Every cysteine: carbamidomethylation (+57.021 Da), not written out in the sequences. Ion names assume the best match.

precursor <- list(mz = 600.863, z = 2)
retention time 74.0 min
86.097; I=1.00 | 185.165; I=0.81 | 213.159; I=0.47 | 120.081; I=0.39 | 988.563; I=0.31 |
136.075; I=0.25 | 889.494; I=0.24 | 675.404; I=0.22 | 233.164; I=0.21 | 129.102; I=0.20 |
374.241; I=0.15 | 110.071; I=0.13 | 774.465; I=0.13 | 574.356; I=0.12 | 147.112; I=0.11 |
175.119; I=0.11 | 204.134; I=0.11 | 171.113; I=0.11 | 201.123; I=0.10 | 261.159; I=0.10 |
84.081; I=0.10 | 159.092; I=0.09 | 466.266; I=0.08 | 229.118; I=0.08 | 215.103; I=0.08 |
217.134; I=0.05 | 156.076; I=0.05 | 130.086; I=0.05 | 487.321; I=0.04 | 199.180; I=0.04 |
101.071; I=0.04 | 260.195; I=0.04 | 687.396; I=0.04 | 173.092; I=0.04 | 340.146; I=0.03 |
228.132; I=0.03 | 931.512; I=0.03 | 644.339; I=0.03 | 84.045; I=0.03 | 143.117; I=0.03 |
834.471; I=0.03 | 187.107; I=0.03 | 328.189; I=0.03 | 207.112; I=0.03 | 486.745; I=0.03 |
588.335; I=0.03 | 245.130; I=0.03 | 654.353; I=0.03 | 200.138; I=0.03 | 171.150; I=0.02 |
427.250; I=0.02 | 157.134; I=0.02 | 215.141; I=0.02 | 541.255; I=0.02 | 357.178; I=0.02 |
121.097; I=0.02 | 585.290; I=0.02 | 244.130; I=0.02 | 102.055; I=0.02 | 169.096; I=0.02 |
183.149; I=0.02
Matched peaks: 147.112 y1, 204.134 y2, 374.241 y4, 487.321 y5, 574.356 y6, 675.404 y7, 774.465 y8, 889.494 y9, 988.563 y10, 213.159 b2, 427.250 b4, 129.102 y1-H2O, 130.086 y1-NH3, 187.107 y2-NH3, 185.165 a2, 143.117 int LG-CO, 171.113 int LG, 201.123 int VT, 215.103 int VD, 228.132 int GLG, 84.081 imm. K-NH3, 86.097 imm. L/I
Assignment: LVVDVTSLGLGK (confidence 99%)
Matched intensity: 66%
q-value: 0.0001
Observed mass: 1199.711 Da
Order taken from the database: L1-V2, G9-L10

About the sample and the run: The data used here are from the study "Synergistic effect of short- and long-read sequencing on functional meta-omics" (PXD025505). Sample details: organism: human gut metagenome; material: feces; clinical group: healthy; extract: protein fraction from sequential DNA/RNA/protein extraction, in-gel tryptic digest. Proteins were cut into peptides with trypsin. The instrument was Q Exactive HF.